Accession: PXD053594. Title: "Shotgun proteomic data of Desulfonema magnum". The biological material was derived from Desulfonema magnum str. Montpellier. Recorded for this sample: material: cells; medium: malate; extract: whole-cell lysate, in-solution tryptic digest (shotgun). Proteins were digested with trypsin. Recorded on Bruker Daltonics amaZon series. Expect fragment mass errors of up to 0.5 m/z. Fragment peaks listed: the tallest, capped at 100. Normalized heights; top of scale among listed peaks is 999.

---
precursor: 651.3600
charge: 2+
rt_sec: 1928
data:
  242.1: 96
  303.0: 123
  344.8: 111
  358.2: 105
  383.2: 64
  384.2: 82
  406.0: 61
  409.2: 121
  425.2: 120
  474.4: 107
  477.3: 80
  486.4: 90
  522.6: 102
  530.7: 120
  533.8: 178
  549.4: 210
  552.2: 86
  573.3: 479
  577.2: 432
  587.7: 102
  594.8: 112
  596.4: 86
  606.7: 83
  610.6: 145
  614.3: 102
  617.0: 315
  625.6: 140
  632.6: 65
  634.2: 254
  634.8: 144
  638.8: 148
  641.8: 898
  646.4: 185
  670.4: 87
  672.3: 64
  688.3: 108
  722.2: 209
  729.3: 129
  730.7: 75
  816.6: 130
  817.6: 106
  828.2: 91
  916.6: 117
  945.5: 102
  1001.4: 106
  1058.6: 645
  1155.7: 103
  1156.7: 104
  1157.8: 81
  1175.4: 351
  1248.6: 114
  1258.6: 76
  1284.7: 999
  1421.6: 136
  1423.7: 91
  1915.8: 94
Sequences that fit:
1. IKDEKDVEVVK (confidence 99%)
Error: -14.1 ppm | Cleavages seen: 8 of 10 | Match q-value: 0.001 | Source protein: 2-amino-3,7-dideoxy-D-threo-hept-6-ulosonate synthase (aroA', A0A975BV66) | Precursor neutral mass: 1300.705 Da | Order taken from the database: E8-V10
Peak assignments: 573.3 (y5), 816.6 (y7), 729.3 (b6), 409.2 (y7++), 530.7 (y9++), 594.8 (y10++), 344.8 (y6++), 688.3 (y6), 474.4 (y4), 1155.7 (b10), 945.5 (y8), 614.3 (b5), 242.1 (b2), 828.2 (b7), 486.4 (b4), 670.4 (y6-H2O), 596.4 (b5-H2O)